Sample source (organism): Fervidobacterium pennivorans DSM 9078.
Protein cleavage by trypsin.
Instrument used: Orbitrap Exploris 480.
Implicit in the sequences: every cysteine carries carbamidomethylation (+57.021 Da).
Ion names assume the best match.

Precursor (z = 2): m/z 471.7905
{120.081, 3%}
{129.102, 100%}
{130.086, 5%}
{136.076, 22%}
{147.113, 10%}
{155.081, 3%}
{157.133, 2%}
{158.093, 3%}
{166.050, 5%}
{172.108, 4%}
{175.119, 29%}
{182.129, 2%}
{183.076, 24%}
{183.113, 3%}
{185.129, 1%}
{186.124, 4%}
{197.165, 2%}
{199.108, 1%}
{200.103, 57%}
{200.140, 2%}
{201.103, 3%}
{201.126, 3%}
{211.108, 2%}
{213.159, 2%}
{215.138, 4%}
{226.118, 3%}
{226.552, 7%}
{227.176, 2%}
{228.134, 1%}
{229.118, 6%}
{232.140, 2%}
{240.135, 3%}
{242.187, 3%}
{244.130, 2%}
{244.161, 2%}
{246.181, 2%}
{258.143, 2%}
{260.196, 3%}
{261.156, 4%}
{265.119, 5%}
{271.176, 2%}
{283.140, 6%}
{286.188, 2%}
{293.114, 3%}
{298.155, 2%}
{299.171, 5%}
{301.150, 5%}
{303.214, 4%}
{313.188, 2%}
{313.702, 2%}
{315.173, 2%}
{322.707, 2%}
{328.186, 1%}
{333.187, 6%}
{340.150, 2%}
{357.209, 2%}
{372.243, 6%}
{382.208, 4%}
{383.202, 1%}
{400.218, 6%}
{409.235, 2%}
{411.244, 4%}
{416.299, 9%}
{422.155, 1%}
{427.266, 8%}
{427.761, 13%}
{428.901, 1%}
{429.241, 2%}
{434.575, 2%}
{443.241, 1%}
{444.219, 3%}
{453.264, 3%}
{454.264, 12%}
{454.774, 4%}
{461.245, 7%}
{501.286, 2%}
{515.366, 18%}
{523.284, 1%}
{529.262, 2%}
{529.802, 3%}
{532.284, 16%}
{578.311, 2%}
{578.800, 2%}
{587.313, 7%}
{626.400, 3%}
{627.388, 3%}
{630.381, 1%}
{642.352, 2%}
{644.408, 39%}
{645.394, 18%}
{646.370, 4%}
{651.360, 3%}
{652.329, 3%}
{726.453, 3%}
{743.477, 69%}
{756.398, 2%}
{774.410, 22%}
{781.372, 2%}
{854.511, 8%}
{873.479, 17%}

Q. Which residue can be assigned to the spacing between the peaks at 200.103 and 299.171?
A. The step is 99.068; valine (V) has residue mass 99.068 and matches it.

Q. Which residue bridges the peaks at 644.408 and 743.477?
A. The residue matching the gap of 99.069 is valine (V), residue mass 99.068.

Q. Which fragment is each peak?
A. 158.093 y1-NH3; 172.108 a2; 175.119 y1; 183.076 b2-NH3; 200.103 b2; 200.140 internal-QV-CO; 211.108 internal-VE-H2O; 213.159 internal-VL; 228.134 internal-QV; 229.118 internal-VE; 242.187 internal-LK; 271.176 a3; 286.188 y2-NH3; 299.171 b3; 303.214 y2; 313.702 y5-H2O^2+; 322.707 y5^2+; 328.186 internal-VEV; 372.243 y6^2+; 416.299 y3; 427.266 y7-H2O^2+; 427.761 y7-NH3^2+; 515.366 y4; 626.400 y5-H2O; 627.388 y5-NH3; 644.408 y5; 726.453 y6-NH3; 743.477 y6; 854.511 y7-NH3

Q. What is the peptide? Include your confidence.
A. AQVEVLKR [99%]
Likely also present: YEEYVNK [z=2] - 147.113 y1; 261.156 y2; 293.114 b2; 422.155 b3; 523.284 y4; 652.329 y5; 781.372 y6